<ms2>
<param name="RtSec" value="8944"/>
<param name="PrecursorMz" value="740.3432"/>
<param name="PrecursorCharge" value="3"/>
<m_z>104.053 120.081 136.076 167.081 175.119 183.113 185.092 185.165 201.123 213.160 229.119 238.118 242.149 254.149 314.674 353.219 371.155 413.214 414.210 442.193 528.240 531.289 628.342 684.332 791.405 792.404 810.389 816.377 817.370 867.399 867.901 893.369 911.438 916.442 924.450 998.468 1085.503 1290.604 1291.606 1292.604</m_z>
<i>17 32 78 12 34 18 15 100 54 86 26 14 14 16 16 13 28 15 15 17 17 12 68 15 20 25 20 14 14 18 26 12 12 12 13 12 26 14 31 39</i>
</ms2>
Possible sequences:
1. QMDEFIEIQSSTGTWYQR	90%
Elemental formula: C97H143N25O33S | Calculated mass: 2218.0001 Da | Precursor error: +3.5 ppm | Matched intensity: 23% | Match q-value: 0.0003 | Protein: Synaptic vesicle glycoprotein 2B (SV2B, Q7L1I2) | Location: 345-362 | Neutral mass: 2218.008 Da
Peak annotations:
y1: 175.119
y6: 810.389
y7: 911.438
y8: 998.468
y9: 1085.503
b7: 893.369
M immonium: 104.053
F immonium: 120.081
Y immonium: 136.076

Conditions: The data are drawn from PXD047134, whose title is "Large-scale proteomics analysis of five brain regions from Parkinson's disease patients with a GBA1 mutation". Sampled organism(s): Homo sapiens. Experimental condition: material: brain tissue; clinical group: idiopathic Parkinson's disease. Enzymatic digestion was performed using trypsin. Fragmentation was carried out by HCD, with Q Exactive HF as the instrument.